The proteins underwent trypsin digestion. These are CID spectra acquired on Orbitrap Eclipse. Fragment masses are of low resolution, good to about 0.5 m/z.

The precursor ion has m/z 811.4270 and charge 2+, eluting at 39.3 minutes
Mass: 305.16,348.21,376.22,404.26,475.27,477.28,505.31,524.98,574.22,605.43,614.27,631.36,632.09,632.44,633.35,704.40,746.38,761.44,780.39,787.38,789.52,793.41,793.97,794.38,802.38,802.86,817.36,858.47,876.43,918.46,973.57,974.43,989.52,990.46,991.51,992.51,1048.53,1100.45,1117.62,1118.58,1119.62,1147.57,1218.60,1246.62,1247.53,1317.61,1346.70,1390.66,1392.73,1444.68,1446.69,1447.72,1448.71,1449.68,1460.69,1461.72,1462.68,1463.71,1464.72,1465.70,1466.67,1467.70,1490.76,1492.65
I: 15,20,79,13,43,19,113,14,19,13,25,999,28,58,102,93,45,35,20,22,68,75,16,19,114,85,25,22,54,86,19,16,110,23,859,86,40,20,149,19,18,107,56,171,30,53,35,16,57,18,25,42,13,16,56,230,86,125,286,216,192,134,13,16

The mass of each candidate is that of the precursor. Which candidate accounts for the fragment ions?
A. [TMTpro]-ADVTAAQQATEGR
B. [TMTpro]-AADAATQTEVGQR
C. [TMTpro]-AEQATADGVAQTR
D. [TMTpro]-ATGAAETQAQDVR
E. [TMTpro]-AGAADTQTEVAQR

[TMTpro]-AEQATADGVAQTR, labeled C.

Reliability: 99%
Explained peaks: [(348.21, "a1"), (376.22, "b1"), (404.26, "y3"), (475.27, "y4"), (477.28, "a2"), (505.31, "b2"), (614.27, "y6-NH3"), (631.36, "y6"), (633.35, "b3"), (704.40, "b4"), (746.38, "y7"), (787.38, "b5-H2O"), (802.38, "parent-H2O^2"), (817.36, "y8"), (858.47, "b6-H2O"), (876.43, "b6"), (918.46, "y9"), (989.52, "y10"), (990.46, "y10 isotope"), (991.51, "b7"), (992.51, "b7 isotope"), (1048.53, "b8"), (1117.62, "y11"), (1118.58, "y11 isotope"), (1147.57, "b9"), (1218.60, "b10"), (1246.62, "y12"), (1247.53, "y12 isotope"), (1346.70, "b11"), (1447.72, "b12"), (1448.71, "b12 isotope")]